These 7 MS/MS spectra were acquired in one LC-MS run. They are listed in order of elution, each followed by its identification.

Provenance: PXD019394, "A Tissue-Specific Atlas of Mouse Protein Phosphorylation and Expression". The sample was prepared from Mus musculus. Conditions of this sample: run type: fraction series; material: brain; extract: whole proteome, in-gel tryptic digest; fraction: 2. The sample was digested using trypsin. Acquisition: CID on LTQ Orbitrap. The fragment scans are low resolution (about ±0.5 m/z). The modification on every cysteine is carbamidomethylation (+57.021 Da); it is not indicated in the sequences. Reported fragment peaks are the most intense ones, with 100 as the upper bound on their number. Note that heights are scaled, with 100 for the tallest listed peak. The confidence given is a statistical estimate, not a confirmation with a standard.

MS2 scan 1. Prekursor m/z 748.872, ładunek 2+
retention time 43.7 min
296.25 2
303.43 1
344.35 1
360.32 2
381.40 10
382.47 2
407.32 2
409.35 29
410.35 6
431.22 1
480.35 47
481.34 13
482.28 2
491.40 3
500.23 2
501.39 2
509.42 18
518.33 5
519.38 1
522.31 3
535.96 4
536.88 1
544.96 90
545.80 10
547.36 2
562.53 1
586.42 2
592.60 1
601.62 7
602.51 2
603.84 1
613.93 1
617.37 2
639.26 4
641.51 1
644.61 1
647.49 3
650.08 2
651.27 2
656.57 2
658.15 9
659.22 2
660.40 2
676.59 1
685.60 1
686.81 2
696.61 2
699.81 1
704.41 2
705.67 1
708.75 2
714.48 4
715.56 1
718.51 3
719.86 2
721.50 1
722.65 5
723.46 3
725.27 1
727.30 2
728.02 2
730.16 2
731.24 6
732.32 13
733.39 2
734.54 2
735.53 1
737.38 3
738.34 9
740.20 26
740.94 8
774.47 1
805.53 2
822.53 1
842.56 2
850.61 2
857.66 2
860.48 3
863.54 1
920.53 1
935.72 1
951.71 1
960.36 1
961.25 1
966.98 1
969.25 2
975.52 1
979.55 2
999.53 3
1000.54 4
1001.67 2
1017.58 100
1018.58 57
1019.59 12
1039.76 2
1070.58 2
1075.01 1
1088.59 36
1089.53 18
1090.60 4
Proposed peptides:
1. [Gln->pyro-Glu]-QALIAPGDTESQQR 99%
Modifications: cyclisation to pyroglutamate on the N-terminus
Elemental formula: C62H101N19O24
Source protein: Talin-2 (Tln2, Q71LX4)
Position in protein: 1174-1187
Protein's organism: Mus musculus
Peak assignments: 381.40 = a4, 409.35 = b4, 410.35 = b4 iso1, 480.35 = b5, 481.34 = b5 iso1, 509.42 = y9 2+, 518.33 = y4, 519.38 = y4 iso1, 544.96 = y10 2+, 647.49 = y5, 658.15 = y12 2+, 740.20 = precursor-H2O 2+, 999.53 = y9-H2O, 1000.54 = y9-NH3, 1001.67 = y9-NH3 iso1, 1017.58 = y9, 1018.58 = y9 iso1, 1088.59 = y10, 1089.53 = y10 iso1

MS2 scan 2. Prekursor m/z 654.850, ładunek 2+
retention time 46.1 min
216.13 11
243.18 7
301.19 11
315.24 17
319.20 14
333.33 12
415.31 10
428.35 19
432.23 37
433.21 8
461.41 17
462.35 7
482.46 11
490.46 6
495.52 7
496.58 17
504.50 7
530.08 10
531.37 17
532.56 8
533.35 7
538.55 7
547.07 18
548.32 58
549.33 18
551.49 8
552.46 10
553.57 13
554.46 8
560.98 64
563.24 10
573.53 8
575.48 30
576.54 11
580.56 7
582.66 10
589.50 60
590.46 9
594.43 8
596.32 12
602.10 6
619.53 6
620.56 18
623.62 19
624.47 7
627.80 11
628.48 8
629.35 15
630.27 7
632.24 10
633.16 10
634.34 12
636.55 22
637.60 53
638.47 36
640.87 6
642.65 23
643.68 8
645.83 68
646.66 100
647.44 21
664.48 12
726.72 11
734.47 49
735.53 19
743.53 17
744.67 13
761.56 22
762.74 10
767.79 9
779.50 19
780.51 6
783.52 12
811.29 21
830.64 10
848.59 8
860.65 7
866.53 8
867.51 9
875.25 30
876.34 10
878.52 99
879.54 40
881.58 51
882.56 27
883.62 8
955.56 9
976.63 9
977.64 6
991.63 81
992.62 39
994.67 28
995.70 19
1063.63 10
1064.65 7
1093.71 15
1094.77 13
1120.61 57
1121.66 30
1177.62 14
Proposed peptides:
1. SQVLFSVSQSAR 99%
Modifications: none
Elemental formula: C56H93N17O19
Source protein: Chondroitin sulfate proteoglycan 4 (Cspg4, Q8VHY0)
Position in protein: 467-478
Protein's organism: Mus musculus
Peak assignments: 216.13 = b2, 315.24 = b3, 333.33 = y3, 428.35 = b4, 461.41 = y4, 462.35 = y4 iso1, 531.37 = y5-NH3, 538.55 = y10-H2O 2+, 548.32 = y5, 549.33 = y5 iso1, 575.48 = b5, 576.54 = b5 iso1, 645.83 = precursor-H2O 2+, 647.44 = y6, 734.47 = y7, 735.53 = y7 iso1, 743.53 = b7-H2O, 761.56 = b7, 762.74 = b7 iso1, 830.64 = b8-H2O, 848.59 = b8, 881.58 = y8, 882.56 = y8 iso1, 976.63 = b9, 994.67 = y9, 995.70 = y9 iso1, 1063.63 = b10, 1064.65 = b10 iso1, 1093.71 = y10

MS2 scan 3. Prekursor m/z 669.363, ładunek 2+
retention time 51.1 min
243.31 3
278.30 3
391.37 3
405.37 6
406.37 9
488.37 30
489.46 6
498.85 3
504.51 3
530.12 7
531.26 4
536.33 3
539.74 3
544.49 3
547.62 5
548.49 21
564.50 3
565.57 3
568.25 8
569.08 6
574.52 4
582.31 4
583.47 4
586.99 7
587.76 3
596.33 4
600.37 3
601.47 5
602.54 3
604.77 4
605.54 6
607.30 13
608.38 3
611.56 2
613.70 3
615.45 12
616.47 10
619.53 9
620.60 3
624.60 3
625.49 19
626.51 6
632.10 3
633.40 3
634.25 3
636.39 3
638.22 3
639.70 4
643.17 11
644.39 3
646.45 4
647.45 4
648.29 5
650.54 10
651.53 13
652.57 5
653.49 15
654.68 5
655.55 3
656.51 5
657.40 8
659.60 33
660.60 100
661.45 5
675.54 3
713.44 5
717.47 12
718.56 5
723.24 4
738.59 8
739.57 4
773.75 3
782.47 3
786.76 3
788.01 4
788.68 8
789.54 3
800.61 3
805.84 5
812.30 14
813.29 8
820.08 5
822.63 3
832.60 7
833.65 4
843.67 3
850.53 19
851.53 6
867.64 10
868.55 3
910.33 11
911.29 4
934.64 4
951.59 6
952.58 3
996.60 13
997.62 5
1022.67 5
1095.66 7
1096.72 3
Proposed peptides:
1. ELVEELHPLMK 99%
Modifications: none
Elemental formula: C60H100N14O18S
Source protein: Protein furry homolog (Fry, E9Q8I9)
Position in protein: 1000-1010
Protein's organism: Mus musculus
Peak assignments: 243.31 = b2, 278.30 = y2, 391.37 = y3, 488.37 = y4, 489.46 = y4 iso1, 548.49 = y9 2+, 600.37 = b5, 625.49 = y5, 626.51 = y5 iso1, 660.60 = precursor-H2O 2+, 713.44 = b6, 738.59 = y6, 739.57 = y6 iso1, 832.60 = b7-H2O, 833.65 = b7-H2O iso1, 850.53 = b7, 851.53 = b7 iso1, 867.64 = y7, 868.55 = y7 iso1, 996.60 = y8, 997.62 = y8 iso1, 1095.66 = y9, 1096.72 = y9 iso1

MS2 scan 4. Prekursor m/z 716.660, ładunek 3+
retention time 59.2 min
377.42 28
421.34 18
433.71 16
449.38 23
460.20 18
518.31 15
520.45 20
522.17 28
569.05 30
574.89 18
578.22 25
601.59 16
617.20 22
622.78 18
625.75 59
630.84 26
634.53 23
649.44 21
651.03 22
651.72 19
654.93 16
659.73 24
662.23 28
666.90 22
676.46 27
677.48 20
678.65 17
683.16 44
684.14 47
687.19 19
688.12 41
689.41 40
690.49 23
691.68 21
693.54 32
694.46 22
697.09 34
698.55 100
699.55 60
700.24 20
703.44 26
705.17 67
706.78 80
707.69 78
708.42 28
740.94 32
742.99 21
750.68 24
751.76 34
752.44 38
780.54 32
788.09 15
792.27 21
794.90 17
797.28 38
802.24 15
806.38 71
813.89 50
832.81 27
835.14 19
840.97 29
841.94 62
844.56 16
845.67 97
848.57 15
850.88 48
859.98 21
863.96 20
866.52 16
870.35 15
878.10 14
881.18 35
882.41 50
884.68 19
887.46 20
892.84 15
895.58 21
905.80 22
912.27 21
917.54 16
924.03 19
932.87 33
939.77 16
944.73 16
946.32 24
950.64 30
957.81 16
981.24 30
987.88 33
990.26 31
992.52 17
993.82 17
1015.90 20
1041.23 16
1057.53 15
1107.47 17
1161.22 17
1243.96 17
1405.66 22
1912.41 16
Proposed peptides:
1. GLDYAEMTATTLETESSNSK 90%
Modifications: none
Elemental formula: C88H142N22O38S
Source protein: Neurobeachin (Nbea, Q9EPN1)
Position in protein: 1221-1240
Protein's organism: Mus musculus
Peak assignments: 518.31 = b10-H2O 2+, 522.17 = y5, 634.53 = y12 2+ or b12 2+, 651.03 = y6, 698.55 = b13 2+, 750.68 = y14 2+, 752.44 = y7, 813.89 = b15 2+, 850.88 = y16 2+, 881.18 = y8 or b8, 957.81 = b18 2+, 992.52 = b19-H2O 2+

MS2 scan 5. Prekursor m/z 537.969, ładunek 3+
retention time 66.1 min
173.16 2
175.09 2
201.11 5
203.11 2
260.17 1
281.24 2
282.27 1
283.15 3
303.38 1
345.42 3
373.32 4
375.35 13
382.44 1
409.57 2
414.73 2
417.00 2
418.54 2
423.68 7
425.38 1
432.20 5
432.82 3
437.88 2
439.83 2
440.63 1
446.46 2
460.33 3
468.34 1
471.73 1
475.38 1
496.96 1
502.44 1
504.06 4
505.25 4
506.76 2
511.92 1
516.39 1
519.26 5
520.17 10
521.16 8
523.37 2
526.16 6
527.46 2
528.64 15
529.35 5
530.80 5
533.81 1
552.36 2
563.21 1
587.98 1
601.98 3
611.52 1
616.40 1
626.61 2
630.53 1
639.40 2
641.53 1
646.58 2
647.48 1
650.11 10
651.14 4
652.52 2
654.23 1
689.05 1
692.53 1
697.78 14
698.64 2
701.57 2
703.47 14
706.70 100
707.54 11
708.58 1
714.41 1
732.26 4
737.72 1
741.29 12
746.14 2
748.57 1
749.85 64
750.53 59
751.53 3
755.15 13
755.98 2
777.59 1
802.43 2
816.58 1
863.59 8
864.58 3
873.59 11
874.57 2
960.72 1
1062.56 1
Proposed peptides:
1. ISLTHPTIPFNLMK 99%
Modifications: none
Elemental formula: C75H122N18O19S
Source protein: Teneurin-4 (Tenm4, Q3UHK6)
Position in protein: 1079-1092
Protein's organism: Mus musculus
Peak assignments: 201.11 = b2, 373.32 = y3-H2O, 375.35 = y6 2+, 505.25 = y4, 530.80 = y9 2+, 552.36 = b5, 650.11 = y11 2+, 697.78 = y12-H2O 2+ or y12-NH3 2+, 706.70 = y12 2+, 741.29 = y13-H2O 2+ or y13-NH3 2+, 749.85 = y13 2+, 863.59 = b8, 864.58 = b8 iso1

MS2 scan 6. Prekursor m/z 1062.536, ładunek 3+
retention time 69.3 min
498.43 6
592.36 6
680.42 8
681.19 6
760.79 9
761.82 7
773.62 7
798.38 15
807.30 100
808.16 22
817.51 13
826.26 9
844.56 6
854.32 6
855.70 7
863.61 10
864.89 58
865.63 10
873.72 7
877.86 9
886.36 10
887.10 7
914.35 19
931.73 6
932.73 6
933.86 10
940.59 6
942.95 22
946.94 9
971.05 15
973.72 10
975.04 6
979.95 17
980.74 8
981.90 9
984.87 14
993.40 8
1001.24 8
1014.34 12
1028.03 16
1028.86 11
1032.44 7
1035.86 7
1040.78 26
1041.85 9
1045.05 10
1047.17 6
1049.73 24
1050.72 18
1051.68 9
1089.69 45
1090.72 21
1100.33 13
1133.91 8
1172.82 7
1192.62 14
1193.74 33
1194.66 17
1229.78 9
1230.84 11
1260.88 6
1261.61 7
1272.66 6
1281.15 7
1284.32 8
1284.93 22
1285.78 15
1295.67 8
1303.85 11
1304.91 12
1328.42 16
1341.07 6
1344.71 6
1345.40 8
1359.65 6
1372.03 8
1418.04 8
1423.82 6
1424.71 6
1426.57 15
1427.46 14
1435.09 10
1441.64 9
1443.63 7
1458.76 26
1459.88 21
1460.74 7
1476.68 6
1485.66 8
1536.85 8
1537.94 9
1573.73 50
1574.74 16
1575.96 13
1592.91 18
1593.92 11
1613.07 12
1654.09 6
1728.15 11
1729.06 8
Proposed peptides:
1. ANQAIQM[Oxidation]ACQNLVDPGSSPSQVLSAATIVAK 90%
Modifications: oxidation on M7
Elemental formula: C133H225N39O47S2
Source protein: Talin-2 (Tln2, Q71LX4)
Position in protein: 1473-1503
Protein's organism: Mus musculus
Peak assignments: 498.43 = b5, 807.30 = y17 2+, 844.56 = b8, 864.89 = y18 2+ or b16 2+, 873.72 = y9, 914.35 = y19 2+, 1028.03 = y21 2+, 1284.93 = y13, 1285.78 = y13 iso1, 1328.42 = b26 2+, 1344.71 = y26 2+, 1359.65 = b12, 1372.03 = y14, 1435.09 = b28 2+, 1458.76 = b13 or y15, 1573.73 = b14, 1574.74 = b14 iso1, 1613.07 = y17, 1728.15 = y18, 1729.06 = y18 iso1

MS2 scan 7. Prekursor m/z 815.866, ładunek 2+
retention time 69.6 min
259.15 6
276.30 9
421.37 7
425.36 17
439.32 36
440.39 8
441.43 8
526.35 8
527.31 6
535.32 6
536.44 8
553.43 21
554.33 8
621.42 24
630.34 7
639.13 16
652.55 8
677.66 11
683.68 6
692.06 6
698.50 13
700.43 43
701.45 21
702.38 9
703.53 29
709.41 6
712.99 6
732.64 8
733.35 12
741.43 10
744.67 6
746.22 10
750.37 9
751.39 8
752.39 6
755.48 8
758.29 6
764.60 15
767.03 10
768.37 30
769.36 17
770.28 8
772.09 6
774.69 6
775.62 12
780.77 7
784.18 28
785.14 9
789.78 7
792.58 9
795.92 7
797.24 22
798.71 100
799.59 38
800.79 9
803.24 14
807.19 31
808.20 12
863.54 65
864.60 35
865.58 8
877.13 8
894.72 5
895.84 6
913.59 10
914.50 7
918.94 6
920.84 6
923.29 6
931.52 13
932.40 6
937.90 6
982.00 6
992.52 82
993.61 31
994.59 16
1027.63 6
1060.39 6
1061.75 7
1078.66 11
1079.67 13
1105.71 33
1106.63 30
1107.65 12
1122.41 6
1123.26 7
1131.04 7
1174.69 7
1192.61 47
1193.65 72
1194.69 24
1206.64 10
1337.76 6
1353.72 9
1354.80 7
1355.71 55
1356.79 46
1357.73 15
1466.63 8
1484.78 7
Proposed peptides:
1. M[Oxidation]QYSLEYFQFMK 99%
Modifications: oxidation on M1
Elemental formula: C76H107N15O21S2
Source protein: Ubiquitin carboxyl-terminal hydrolase 9X (Usp9x, P70398)
Position in protein: 2003-2014
Protein's organism: Mus musculus
Peak assignments: 259.15 = b2-NH3, 276.30 = b2, 421.37 = b3-H2O, 425.36 = y3, 439.32 = b3, 440.39 = b3 iso1, 526.35 = b4, 535.32 = y4-H2O, 536.44 = y4-NH3, 553.43 = y4, 554.33 = y4 iso1, 621.42 = b5-H2O, 700.43 = y5, 701.45 = y5 iso1, 750.37 = b6-H2O, 768.37 = b6, 769.36 = b6 iso1, 807.19 = precursor-H2O 2+, 863.54 = y6, 864.60 = y6 iso1, 931.52 = b7, 932.40 = b7 iso1, 992.52 = y7, 993.61 = y7 iso1, 1078.66 = b8, 1105.71 = y8, 1174.69 = y9-H2O, 1192.61 = y9, 1206.64 = b9, 1337.76 = y10-H2O, 1353.72 = b10, 1354.80 = b10 iso1, 1355.71 = y10, 1356.79 = y10 iso1, 1484.78 = b11